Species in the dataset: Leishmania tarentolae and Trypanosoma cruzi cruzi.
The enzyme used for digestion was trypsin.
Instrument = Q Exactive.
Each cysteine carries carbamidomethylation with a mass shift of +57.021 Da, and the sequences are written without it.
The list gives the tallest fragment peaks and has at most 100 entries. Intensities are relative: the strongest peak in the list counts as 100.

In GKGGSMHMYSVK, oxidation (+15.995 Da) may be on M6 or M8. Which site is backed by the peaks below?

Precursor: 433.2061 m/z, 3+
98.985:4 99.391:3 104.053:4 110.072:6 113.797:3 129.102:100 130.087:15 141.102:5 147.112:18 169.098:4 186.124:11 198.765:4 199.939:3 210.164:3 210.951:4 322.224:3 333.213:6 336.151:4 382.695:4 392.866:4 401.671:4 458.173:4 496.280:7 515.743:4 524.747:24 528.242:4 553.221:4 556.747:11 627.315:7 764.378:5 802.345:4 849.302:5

The observation of b7++ at 336.151, y5+ at 627.315 and y6+ at 764.378 is consistent with M6 and inconsistent with M8. The peptide is GKGGSM[+15.9949]HMYSVK, with the modification on M6.

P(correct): 99%
Ion assignments:
129.102: y1-H2O+
524.747: y10-CH4SO++
147.112: y1+
130.087: y1-NH3+
556.747: y10++
186.124: b2+
496.280: y4+
627.315: y5+
110.072: immonium H
333.213: y3+
764.378: y6+
169.098: b2-NH3+
336.151: b7++
528.242: y9++
401.671: b8++
382.695: y6++
104.053: immonium M
802.345: b8+